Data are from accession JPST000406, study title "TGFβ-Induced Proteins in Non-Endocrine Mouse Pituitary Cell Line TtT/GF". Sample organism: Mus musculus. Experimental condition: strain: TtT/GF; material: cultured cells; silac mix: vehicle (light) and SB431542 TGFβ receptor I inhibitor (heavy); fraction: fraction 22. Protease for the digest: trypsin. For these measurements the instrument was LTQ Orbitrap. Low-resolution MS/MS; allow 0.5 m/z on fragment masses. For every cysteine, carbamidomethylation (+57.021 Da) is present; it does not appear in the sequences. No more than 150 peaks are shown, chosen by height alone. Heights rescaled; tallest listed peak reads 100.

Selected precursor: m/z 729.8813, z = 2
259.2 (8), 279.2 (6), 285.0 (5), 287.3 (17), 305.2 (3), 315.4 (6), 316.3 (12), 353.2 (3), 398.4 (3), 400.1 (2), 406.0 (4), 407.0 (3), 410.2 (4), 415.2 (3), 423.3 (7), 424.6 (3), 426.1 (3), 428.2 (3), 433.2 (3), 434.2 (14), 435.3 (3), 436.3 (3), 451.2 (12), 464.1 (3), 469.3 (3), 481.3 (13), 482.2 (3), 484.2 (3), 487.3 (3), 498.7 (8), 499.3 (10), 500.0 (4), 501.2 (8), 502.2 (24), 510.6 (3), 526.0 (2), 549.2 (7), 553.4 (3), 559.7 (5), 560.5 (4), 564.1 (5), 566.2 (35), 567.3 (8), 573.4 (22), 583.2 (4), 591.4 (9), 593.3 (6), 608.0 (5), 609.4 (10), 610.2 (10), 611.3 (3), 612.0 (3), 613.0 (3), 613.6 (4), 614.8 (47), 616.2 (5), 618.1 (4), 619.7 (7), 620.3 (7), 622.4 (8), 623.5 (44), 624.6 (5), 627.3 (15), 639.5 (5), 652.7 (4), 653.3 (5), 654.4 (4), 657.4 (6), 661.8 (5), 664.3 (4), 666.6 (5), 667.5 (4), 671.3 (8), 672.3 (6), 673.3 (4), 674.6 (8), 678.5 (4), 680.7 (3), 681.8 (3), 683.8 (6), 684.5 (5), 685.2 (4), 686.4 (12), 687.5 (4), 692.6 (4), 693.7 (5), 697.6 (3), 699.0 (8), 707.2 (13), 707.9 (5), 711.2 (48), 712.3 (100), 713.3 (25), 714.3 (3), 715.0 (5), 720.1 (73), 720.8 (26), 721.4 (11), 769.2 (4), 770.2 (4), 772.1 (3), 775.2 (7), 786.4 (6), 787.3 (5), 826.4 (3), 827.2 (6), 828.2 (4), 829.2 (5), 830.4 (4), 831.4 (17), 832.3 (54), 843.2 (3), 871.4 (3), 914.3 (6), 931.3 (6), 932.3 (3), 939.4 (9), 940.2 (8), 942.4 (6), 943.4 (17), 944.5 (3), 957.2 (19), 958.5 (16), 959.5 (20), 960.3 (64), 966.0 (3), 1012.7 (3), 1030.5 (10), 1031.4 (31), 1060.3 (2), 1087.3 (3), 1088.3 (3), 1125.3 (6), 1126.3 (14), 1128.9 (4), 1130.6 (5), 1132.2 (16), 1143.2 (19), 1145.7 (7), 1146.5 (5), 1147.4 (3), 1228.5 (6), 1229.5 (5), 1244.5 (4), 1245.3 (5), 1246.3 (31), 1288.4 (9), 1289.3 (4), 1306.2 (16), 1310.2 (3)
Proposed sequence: IVNTAQGCLWYK[Label:13C(6)]
Estimated confidence: 0.99
Could also be: none
Modifications: a heavy SILAC label on K12
Calculated mass: 1457.7432 Da
Explained intensity: 28%
Cleavages seen: 8 of 11
From protein: Nardilysin (Nrdc, Q8BHG1)
Protein's organism: Mus musculus
Assigned peaks: [(960.3, "y7"), (832.3, "y6"), (623.5, "y10^2"), (1031.4, "y8"), (1246.3, "y10"), (720.8, "parent-18^2"), (502.2, "y3"), (1143.2, "b10"), (957.2, "b9"), (1132.2, "y9"), (627.3, "b6"), (1126.3, "b10-17"), (499.3, "b5"), (610.2, "b6-17"), (939.4, "b9-18"), (1288.4, "b11-18"), (775.2, "y5"), (827.2, "b8-17"), (611.3, "b6-17 iso1"), (400.1, "a4")]